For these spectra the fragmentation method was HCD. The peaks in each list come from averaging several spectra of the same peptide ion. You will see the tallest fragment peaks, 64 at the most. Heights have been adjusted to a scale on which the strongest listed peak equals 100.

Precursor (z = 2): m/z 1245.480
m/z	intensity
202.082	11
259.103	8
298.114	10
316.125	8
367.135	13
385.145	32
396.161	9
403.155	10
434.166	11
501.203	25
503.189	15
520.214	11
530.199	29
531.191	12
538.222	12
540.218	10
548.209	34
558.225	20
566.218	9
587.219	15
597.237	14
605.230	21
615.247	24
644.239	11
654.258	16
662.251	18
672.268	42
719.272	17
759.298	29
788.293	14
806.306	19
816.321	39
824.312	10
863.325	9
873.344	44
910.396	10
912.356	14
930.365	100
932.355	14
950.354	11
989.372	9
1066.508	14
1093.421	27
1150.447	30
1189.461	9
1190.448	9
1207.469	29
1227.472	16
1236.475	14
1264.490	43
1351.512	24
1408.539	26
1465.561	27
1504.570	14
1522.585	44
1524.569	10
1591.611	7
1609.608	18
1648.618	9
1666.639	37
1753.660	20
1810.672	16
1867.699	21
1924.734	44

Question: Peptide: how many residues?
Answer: The peptide is 34 residues long.

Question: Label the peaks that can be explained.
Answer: y13 = 930.365, y27 = 1924.734, y21 = 1522.585, y12 = 873.344, y17 = 1264.490, y9 = 672.268, y11 = 816.321, y23 = 1666.639, b7-H2O = 548.209, b6-H2O = 385.145, y15 = 1150.447, y16 = 1207.469, y10 = 759.298, y20 = 1465.561, y14 = 1093.421, y19 = 1408.539, y6 = 501.203, y8 = 615.247, y18 = 1351.512, y26 = 1867.699, b8-H2O = 605.230, y7 = 558.225, y24 = 1753.660, b11-H2O = 806.306, b9-H2O = 662.251, y22 = 1609.608, b10-H2O = 719.272, y9-H2O = 654.258, y13-H2O = 912.356, y8-H2O = 597.237, y21-H2O = 1504.570, prec-H2O++ = 1236.475, a7 = 538.222, b3 = 202.082, b13-H2O = 950.354, b6 = 403.155, b11 = 824.312, y7-H2O = 540.218, b5-H2O = 298.114, y23-H2O = 1648.618, y16-H2O isotope = 1190.448, b7 = 566.218, y16-H2O = 1189.461, b12-H2O = 863.325, b5 = 316.125, b4 = 259.103, y22-H2O = 1591.611

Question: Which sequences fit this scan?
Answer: GGSGGSYGGGSGSGGGSGGGYGGGSGGGHSGGSG
Probability: 99%
Also possible: none found

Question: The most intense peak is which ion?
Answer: The signal at m/z 930.365 is annotated y13: the last 13 residues (GGGSGGGHSGGSG), charge 1+.

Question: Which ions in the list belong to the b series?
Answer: b3, b4, b5, b6, b7 and b11.

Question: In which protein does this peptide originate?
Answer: Keratin, type I cytoskeletal 9 (KRT9, P35527), residues 514 to 547.

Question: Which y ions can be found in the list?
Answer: y6, y7, y8, y9, y10, y11, y12, y13, y14, y15, y16, y17, y18, y19, y20, y21, y22, y23, y24, y26 and y27.